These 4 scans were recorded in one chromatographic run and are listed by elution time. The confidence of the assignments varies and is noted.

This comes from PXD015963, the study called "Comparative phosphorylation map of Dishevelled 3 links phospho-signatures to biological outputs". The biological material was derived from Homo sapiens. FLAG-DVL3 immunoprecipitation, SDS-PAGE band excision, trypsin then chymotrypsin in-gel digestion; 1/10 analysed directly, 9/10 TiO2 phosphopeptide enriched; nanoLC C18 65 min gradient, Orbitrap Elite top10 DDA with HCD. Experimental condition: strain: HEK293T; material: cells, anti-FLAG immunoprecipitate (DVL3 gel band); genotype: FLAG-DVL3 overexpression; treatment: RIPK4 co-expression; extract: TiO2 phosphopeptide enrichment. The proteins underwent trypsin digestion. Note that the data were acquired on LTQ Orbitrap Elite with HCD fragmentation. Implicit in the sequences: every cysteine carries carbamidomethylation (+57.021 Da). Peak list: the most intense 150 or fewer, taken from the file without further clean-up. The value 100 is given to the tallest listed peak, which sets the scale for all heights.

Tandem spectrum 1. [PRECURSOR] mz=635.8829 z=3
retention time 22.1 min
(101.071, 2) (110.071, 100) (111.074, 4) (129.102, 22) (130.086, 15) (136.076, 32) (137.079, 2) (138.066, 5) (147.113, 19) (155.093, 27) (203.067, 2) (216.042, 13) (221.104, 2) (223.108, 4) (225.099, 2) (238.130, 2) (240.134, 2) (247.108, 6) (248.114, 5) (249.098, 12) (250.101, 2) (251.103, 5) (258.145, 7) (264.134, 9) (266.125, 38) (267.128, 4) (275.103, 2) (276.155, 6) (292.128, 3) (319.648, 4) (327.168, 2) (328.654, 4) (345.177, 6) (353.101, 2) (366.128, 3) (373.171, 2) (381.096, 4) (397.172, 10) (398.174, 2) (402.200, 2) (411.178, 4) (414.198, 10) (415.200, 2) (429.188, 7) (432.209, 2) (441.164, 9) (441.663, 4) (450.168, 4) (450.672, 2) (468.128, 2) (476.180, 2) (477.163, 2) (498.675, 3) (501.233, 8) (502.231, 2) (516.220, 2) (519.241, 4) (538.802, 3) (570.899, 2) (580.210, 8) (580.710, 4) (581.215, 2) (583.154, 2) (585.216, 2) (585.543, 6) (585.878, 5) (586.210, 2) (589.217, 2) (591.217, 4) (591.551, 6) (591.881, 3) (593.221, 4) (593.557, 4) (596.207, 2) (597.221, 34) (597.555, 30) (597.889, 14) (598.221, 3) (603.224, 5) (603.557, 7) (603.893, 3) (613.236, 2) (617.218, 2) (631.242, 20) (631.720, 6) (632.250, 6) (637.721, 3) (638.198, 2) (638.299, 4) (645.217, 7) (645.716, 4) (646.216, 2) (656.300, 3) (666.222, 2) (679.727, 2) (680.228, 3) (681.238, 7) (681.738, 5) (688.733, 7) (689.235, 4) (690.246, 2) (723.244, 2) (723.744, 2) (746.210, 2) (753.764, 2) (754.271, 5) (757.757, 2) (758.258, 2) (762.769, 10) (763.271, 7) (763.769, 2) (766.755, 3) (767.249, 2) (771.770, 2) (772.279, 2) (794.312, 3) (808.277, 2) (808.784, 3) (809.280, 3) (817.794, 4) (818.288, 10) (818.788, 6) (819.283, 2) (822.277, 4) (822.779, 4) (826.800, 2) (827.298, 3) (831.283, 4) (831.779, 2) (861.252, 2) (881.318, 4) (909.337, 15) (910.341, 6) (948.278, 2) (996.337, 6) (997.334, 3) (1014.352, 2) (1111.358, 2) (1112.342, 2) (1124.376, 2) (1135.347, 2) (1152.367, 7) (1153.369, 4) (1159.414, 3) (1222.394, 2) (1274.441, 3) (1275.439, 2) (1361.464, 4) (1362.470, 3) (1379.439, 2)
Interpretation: HQYSDYDY[+79.9663]HSSS[+79.9663]EK
Estimated confidence: weak, 40%
Alternative assignments: HQYSDYDY[+79.9663]HSS[+79.9663]SEK (weak, 40%); HQYSDYDY[+79.9663]HS[+79.9663]SSEK (very weak, 20%)
The peaks do not settle the modification site.
Species: Homo sapiens
Neutral mass: 1904.627 Da
Labelled peaks (top candidate): 147.11 y1, 276.16 y2, 617.22 y5, 754.27 y6, 1112.34 y8, 638.20 y9²⁺, 266.13 b2, 429.19 b3, 516.22 b4, 631.24 b5, 794.31 b6, 909.34 b7, 1152.37 b8, 645.22 b9²⁺, 688.73 b10²⁺, 129.10 y1-H2O, 130.09 y1-NH3, 258.15 y2-H2O, 345.18 y3-H3PO4, 432.21 y4-H3PO4, 519.24 y5-H3PO4, 656.30 y6-H3PO4, 328.65 y6-H3PO4²⁺, 450.17 y7-H3PO4²⁺, 1014.35 y8-H3PO4, 589.22 y9-H3PO4²⁺, 690.25 y11-H3PO4²⁺, 771.77 y12-H3PO4²⁺, 248.11 b2-H2O, 249.10 b2-NH3, 411.18 b3-H2O, 613.24 b5-H2O, 1135.35 b8-NH3, 679.73 b10-H2O²⁺, 723.24 b11-H2O²⁺, 766.76 b12-H3PO4²⁺, 831.28 b13-H3PO4²⁺, 238.13 a2, 1124.38 a8, 603.22 parent-H3PO4³⁺, 203.07 internal SD, 223.11 internal YS-CO, 225.10 internal HS, 251.10 internal YS, 264.13 internal QY-CO, 292.13 internal QY, 353.10 internal Y[+79.9663]H-CO, 366.13 internal YSD, 381.10 internal Y[+79.9663]H, 468.13 internal Y[+79.9663]HS, 583.15 internal DY[+79.9663]HS, 101.07 Imm-Q, 110.07 Imm-H, 136.08 Imm-Y, 216.04 Imm-Y(ph), 111.07 Imm-H+i, 137.08 Imm-Y+i, 250.10 b2-NH3+i, 267.13 b2+i, 450.67 y7-H3PO4²⁺+i, 603.56 parent-H3PO4³⁺+i, 603.89 parent-H3PO4³⁺+2i, 632.25 b5+i, 645.72 b9²⁺+i, 646.22 b9²⁺+2i, 680.23 b10-H2O²⁺+i, 689.24 b10²⁺+i, 723.74 b11-H2O²⁺+i, 831.78 b13-H3PO4²⁺+i, 910.34 b7+i, 1153.37 b8+i

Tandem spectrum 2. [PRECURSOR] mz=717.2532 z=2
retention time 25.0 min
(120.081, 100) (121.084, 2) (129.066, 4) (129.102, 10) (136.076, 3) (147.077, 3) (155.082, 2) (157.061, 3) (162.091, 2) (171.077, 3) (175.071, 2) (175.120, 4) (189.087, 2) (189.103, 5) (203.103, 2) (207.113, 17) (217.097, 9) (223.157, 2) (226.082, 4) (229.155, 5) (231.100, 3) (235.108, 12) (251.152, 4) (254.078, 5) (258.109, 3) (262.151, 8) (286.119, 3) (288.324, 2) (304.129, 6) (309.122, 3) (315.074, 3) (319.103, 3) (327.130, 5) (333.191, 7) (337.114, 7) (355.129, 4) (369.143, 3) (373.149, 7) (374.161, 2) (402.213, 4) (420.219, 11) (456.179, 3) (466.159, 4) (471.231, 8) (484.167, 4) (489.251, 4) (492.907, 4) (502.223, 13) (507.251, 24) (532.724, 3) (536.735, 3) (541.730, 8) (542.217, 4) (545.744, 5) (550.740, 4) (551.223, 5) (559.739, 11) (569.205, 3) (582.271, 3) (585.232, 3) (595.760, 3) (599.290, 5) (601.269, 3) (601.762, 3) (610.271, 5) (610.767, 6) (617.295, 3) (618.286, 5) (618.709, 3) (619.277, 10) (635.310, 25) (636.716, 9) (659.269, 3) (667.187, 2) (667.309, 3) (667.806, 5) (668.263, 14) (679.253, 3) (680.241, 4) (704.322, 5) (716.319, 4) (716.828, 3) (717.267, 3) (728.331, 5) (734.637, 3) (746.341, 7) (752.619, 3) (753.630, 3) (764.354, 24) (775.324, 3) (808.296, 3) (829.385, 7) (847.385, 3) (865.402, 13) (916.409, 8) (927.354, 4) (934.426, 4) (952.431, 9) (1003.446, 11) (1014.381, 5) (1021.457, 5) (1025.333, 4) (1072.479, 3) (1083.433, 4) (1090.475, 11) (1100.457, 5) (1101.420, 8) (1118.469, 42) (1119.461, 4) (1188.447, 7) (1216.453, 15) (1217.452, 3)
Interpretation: FSS[+79.9663]S[+79.9663]TEQSSASR
Estimated confidence: weak, 40%
Alternative assignments: FS[+79.9663]SS[+79.9663]TEQSSASR (very weak, 30%); FS[+79.9663]S[+79.9663]STEQSSASR (very weak, 25%)
The peaks do not settle the modification site.
Neutral mass: 1432.492 Da
Labelled peaks (top candidate): 175.12 y1, 262.15 y2, 333.19 y3, 420.22 y4, 507.25 y5, 635.31 y6, 764.35 y7, 865.40 y8, 235.11 b2, 402.21 y4-H2O, 617.30 y6-H2O, 618.29 y6-NH3, 746.34 y7-H2O, 847.39 y8-H2O, 934.43 y9-H3PO4, 1014.38 y9-H2O, 1101.42 y10-H3PO4, 1188.45 y11-H3PO4, 217.10 b2-H2O, 304.13 b3-H3PO4, 207.11 a2, 668.26 parent-H3PO4²⁺, 147.08 internal SS-CO, 157.06 internal SS-H2O, 175.07 internal SS, 203.10 internal TE-CO, 231.10 internal TE, 258.11 internal EQ, 120.08 Imm-F, 121.08 Imm-F+i

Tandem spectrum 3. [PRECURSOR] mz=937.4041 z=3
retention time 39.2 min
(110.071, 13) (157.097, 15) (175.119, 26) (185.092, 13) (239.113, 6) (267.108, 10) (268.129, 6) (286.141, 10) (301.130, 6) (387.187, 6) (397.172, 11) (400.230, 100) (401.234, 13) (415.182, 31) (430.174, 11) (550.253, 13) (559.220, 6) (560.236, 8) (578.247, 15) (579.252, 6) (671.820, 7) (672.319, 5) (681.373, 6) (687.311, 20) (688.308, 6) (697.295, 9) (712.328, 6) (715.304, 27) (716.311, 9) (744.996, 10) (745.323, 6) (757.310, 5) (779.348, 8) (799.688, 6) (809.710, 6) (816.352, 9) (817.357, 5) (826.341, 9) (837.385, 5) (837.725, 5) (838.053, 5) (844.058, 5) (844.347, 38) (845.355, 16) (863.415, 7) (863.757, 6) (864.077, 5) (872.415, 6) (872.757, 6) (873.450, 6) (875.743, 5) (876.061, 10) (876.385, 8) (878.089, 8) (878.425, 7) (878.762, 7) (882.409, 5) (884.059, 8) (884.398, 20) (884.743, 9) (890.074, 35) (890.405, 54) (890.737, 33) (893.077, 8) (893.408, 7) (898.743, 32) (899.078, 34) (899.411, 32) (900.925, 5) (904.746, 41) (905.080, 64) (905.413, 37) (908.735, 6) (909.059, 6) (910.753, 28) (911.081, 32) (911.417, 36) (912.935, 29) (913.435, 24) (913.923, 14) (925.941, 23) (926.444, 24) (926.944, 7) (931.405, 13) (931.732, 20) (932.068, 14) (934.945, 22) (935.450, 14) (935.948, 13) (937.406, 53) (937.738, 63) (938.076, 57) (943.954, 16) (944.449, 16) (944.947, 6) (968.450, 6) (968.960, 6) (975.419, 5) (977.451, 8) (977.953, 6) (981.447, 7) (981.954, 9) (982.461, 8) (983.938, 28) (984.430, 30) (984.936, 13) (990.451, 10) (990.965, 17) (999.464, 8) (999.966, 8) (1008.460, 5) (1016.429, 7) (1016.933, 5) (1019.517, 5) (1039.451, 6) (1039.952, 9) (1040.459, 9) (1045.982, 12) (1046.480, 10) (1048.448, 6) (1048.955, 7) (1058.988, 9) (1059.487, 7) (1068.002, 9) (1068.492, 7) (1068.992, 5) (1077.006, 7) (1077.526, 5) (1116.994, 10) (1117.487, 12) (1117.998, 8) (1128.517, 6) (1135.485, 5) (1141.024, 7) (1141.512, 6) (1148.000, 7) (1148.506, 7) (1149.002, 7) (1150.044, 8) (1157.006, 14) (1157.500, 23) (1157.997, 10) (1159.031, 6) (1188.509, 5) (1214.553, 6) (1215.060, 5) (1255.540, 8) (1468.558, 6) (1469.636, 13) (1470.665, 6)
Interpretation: SPTEYHEPVY[+79.9663]ANPFYRPTT[+79.9663]PQR
Estimated confidence: strong, 90%
Mods: phosphorylation on Y10 and phosphorylation on T19
Error: -1.2 ppm
Species: Homo sapiens
Neutral mass: 2809.190 Da
Order not shown by the fragments: S1-P2, P8-N12, P13-R16, P17-T19, P20-Q21
Labelled peaks: 175.12 y1, 400.23 y3, 779.35 y6, 671.82 y10²⁺, 983.94 y15²⁺, 1048.45 y16²⁺, 1116.99 y17²⁺, 185.09 b2, 286.14 b3, 415.18 b4, 578.25 b5, 715.30 b6, 844.35 b7, 1016.43 b16²⁺, 681.37 y6-H3PO4, 934.95 y15-H3PO4²⁺, 975.42 y15-NH3²⁺, 999.46 y16-H3PO4²⁺, 1039.45 y16-H2O²⁺, 1039.95 y16-NH3²⁺, 1068.00 y17-H3PO4²⁺, 268.13 b3-H2O, 397.17 b4-H2O, 560.24 b5-H2O, 697.30 b6-H2O, 826.34 b7-H2O, 1157.01 b19-H3PO4²⁺, 157.10 a2, 387.19 a4, 550.25 a5, 687.31 a6, 816.35 a7, 904.75 parent-H3PO4³⁺, 931.41 parent-H2O³⁺, 937.41 parent³⁺, 239.11 internal HE-CO, 267.11 internal HE, 301.13 internal YH, 430.17 internal EYH, 757.31 internal PTEYHE, 110.07 Imm-H, 401.23 y3+i, 579.25 b5+i, 672.32 y10²⁺+i, 688.31 a6+i, 716.31 b6+i, 817.36 a7+i, 845.36 b7+i, 905.08 parent-H3PO4³⁺+i, 905.41 parent-H3PO4³⁺+2i, 931.73 parent-H2O³⁺+i, 932.07 parent-H2O³⁺+2i, 935.45 y15-H3PO4²⁺+i, 935.95 y15-H3PO4²⁺+2i, 937.74 parent³⁺+i, 938.08 parent³⁺+2i, 999.97 y16-H3PO4²⁺+i, 1016.93 b16²⁺+i, 1040.46 y16-NH3²⁺+i, 1048.96 y16²⁺+i, 1117.49 y17²⁺+i, 1118.00 y17²⁺+2i, 1157.50 b19-H3PO4²⁺+i, 1158.00 b19-H3PO4²⁺+2i

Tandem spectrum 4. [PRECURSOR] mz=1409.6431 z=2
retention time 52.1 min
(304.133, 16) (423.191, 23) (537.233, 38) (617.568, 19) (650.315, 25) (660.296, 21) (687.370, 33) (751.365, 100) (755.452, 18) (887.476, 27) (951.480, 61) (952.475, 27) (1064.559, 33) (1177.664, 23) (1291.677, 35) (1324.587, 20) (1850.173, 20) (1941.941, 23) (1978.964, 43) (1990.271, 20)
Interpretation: TSSFS[+79.9663]SVTDSTM[+15.9949]SLNIITVTLNM[+15.9949]EK
Estimated confidence: very weak, 20%
Alternative assignments: TSSFSS[+79.9663]VTDSTM[+15.9949]SLNIITVTLNM[+15.9949]EK (very weak, 15%); TS[+79.9663]SFSSVTDSTM[+15.9949]SLNIITVTLNM[+15.9949]EK (very weak, 15%); TSS[+79.9663]FSSVTDSTM[+15.9949]SLNIITVTLNM[+15.9949]EK (very weak, 15%); something unlisted (very weak, 35%)
The peaks do not settle the modification site.
Neutral mass: 2817.272 Da
Labelled peaks (top candidate): 537.23 y4, 650.32 y5, 751.37 y6, 951.48 y8, 1064.56 y9, 1177.66 y10, 1291.68 y11, 1941.94 y17, 423.19 b4, 687.37 y6-CH4SO, 887.48 y8-CH4SO, 952.48 y8+i